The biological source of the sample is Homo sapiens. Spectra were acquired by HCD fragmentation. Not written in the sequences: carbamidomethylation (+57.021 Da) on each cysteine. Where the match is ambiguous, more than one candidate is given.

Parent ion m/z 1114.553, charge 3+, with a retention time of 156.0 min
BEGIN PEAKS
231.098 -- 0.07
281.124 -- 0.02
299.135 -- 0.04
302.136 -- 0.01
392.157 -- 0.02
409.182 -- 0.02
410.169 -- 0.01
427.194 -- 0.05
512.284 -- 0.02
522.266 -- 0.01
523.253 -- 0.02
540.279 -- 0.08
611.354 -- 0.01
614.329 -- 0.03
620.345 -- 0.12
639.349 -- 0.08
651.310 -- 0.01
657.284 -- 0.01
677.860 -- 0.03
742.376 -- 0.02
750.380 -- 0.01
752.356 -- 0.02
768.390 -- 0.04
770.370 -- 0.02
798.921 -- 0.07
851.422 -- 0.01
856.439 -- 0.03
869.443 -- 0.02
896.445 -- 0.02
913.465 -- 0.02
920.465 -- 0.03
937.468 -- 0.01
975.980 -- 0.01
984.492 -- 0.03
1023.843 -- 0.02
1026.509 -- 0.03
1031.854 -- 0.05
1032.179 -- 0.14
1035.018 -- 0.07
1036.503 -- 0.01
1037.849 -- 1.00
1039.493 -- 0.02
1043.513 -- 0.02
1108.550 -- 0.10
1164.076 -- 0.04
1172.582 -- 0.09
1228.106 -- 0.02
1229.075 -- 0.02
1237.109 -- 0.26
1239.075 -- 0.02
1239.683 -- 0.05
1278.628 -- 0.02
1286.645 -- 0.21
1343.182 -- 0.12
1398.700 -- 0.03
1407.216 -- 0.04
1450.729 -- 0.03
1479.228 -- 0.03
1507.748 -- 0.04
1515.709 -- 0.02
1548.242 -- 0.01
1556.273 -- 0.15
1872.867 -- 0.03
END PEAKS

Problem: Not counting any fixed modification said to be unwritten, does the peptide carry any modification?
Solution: No, there is none to report.

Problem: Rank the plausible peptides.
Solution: TEPGGSQLVEQFTQQDLEDGRLGLEVGRPEG
Assignment confidence: secure, 99%

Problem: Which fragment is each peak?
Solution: 231.10 [b2], 299.14 [internal PGGS], 302.14 [y3], 427.19 [internal PGGSQ], 540.28 [internal PGGSQL], 614.33 [y6], 620.35 [y12++], 657.28 [b7], 677.86 [y13++], 742.38 [y14++], 752.36 [b8-H2O], 770.37 [b8], 798.92 [y15++], 851.42 [b9-H2O], 869.44 [b9], 896.45 [y9-NH3], 913.47 [y9], 920.47 [y17++], 975.98 [y18-NH3++], 984.49 [y18++], 1026.51 [y19-NH3++], 1035.02 [y19++], 1037.85 [y29+++], 1108.55 [y20++], 1164.08 [y21-NH3++], 1172.58 [y21++], 1228.11 [y22-H2O++], 1237.11 [y22++], 1239.68 [y12], 1286.65 [y23++], 1343.18 [y24++], 1398.70 [y25-NH3++], 1407.22 [y25++], 1450.73 [y26++], 1479.23 [y27++], 1507.75 [y28++], 1556.27 [y29++]